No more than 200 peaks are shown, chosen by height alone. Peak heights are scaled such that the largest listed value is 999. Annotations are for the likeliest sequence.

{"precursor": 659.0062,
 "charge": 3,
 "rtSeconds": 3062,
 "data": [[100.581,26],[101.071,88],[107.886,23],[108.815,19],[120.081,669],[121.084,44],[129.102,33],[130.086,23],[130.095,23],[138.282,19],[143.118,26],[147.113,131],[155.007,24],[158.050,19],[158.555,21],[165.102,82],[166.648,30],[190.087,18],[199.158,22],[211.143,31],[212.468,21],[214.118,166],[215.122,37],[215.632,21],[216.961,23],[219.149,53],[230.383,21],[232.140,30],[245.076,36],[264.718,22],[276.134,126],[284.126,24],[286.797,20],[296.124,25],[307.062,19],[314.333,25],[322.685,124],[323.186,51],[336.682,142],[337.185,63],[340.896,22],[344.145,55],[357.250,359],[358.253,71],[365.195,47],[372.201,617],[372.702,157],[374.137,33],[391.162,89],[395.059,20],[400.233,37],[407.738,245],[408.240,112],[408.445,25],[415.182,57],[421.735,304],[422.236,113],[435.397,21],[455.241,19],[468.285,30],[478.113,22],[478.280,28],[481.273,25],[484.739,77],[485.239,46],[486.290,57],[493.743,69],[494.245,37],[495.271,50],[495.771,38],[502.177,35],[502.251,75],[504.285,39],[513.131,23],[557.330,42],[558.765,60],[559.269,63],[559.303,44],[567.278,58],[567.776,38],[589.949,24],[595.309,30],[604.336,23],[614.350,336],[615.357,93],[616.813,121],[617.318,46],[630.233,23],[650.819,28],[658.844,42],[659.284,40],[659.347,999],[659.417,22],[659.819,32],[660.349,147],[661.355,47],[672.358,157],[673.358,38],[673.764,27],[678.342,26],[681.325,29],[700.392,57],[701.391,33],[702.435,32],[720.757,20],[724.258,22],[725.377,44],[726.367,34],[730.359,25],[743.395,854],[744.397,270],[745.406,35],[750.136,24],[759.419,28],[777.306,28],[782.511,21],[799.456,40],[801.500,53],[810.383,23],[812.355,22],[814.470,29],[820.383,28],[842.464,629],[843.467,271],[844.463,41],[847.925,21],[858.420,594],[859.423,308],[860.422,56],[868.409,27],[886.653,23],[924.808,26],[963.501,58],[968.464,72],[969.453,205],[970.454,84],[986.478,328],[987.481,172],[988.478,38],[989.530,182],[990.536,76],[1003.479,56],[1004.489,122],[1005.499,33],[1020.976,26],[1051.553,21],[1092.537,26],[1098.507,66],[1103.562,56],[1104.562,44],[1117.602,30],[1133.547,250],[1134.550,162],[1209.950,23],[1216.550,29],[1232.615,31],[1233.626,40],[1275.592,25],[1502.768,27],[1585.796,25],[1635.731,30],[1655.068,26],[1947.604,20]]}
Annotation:
| m/z | ion |
|---|---|
| 743.395 | b7 |
| 120.081 | Imm-F |
| 842.464 | b8 |
| 372.201 | b7++ |
| 858.420 | y8 |
| 357.250 | y3 |
| 614.350 | y6 |
| 986.478 | y9 |
| 859.423 | y8 M+1 |
| 421.735 | b8++ |
| 843.467 | b8 M+1 |
| 744.397 | b7 M+1 |
| 1133.547 | y10 |
| 969.453 | y9-NH3 |
| 989.530 | b9 |
| 987.481 | y9 M+1 |
| 1134.550 | y10 M+1 |
| 372.702 | b7++ M+1 |
| 672.358 | b6 |
| 336.682 | b6++ |
| 147.113 | y1 |
| 276.134 | int. FQ |
| 616.813 | b11++ |
| 422.236 | b8++ M+1 |
| 615.357 | y6 M+1 |
| 391.162 | int. FQD |
| 101.071 | Imm-Q |
| 970.454 | y9-NH3 M+1 |
| 484.739 | y9-H2O++ |
| 990.536 | b9 M+1 |
| 502.251 | b4 |
| 968.464 | y9-H2O |
| 358.253 | y3 M+1 |
| 493.743 | y9++ |
| 337.185 | b6++ M+1 |
| 559.269 | b5 |
| 558.765 | y10-NH3++ |
| 567.278 | y10++ |
| 486.290 | y4 |
| 860.422 | y8 M+2 |
| 495.271 | b9++ |
| 365.195 | b3 |
| 617.318 | b11++ M+1 |
| 485.239 | y9-H2O++ M+1 |
| 725.377 | b7-H2O |
| 559.303 | b10++ |
| 121.084 | Imm-F M+1 |
| 557.330 | y5 |
| 844.463 | b8 M+2 |
| 1233.626 | b11 M+1 |
| 495.771 | b9++ M+1 |
| 673.358 | b6 M+1 |
| 567.776 | y10++ M+1 |
| 988.478 | y9 M+2 |
| 494.245 | y9++ M+1 |
| 245.076 | int. DE |
| 745.406 | b7 M+2 |
| 726.367 | y7-NH3 |
| 129.102 | y1-H2O |
| 1232.615 | b11 |
| 211.143 | int. PL |
| 468.285 | y4-H2O |
| 814.470 | a8 |
| 130.086 | y1-NH3 |
What it could be:
1. (+43.01)-ALHHGLAVFQDEGAEPLK	0.99
Mods: carbamylation on the N-terminus
Mass error: +0.4 ppm
Measured neutral mass: 1973.997 Da
Residues the ladder does not order: A1-H3, P16-L17

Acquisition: Organism(s): Homo sapiens. Experimental condition: clinical group: histologically normal; time: adult; material: liver; extract: basic reversed-phase peptide fractionation; method: basic reversed-phase fractionation, LTQ Orbitrap Velos; fraction: 25. Dissociation method: HCD.